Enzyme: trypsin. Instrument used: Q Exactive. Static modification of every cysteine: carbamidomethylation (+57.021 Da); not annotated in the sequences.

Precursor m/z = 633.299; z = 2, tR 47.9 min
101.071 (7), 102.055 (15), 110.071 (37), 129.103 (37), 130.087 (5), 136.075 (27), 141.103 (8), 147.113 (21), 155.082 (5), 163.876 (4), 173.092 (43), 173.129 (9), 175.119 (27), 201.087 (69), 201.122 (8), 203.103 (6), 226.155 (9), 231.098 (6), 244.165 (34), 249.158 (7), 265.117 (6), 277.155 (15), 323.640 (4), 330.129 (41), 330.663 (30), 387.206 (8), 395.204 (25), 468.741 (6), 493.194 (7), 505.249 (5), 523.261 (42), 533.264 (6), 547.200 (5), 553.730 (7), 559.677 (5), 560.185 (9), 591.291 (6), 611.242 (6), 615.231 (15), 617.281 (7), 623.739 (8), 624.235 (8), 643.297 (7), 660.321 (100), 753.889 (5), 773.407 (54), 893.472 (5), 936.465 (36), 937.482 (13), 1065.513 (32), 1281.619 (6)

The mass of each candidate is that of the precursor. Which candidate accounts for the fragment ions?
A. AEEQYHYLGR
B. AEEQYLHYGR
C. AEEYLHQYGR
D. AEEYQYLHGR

C, AEEYLHQYGR. The b and y ion matches total 7 for A, 8 for B, 14 for C and 10 for D.

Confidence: 99%
Fragment annotation:
175.119 → y1
395.204 → y3
523.261 → y4
660.321 → y5
330.663 → y5^2
773.407 → y6
387.206 → y6^2
936.465 → y7
468.741 → y7^2
1065.513 → y8
533.264 → y8^2
201.087 → b2
330.129 → b3
493.194 → b4
505.249 → y4-18
643.297 → y5-17
173.092 → a2
249.158 → YL-28 internal
277.155 → YL internal
101.071 → Imm-Q
102.055 → Imm-E
110.071 → Imm-H
136.075 → Imm-Y